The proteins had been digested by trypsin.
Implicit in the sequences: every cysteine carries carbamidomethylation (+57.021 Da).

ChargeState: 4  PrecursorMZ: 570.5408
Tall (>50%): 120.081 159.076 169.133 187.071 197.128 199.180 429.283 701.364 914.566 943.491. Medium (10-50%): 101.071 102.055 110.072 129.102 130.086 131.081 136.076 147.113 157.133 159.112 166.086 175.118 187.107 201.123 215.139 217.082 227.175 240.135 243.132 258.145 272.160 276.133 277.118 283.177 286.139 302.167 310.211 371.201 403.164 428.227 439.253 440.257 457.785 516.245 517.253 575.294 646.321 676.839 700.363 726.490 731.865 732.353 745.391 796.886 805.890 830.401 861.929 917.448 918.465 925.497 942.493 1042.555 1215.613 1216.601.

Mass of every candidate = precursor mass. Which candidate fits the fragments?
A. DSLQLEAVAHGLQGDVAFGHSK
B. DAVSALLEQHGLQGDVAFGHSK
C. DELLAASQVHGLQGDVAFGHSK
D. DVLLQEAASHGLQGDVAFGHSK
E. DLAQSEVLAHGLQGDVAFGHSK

B - DAVSALLEQHGLQGDVAFGHSK. Compare the matched b and y ions: 11 for A, 13 for B, 10 for C, 9 for D and 9 for E.

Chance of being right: 99%
Assigned peaks:
imm Q 101.071
imm E 102.055
imm H 110.072
imm F 120.081
y1-H2O 129.102
y1-NH3 130.086
y1 147.113
a2 159.076
b2 187.071
a3 258.145
int. SAL 272.160
int. AFG 276.133
b3 286.139
y3 371.201
y4 428.227
y5 575.294
y6 646.321
y13(2+) 676.839
b14-H2O(2+) 701.364
y14-H2O(2+) 731.865
y14-NH3(2+) 732.353
y7 745.391
y15-NH3(2+) 796.886
y16(2+) 861.929
y9 917.448
y17(2+) 918.465
y12 1215.613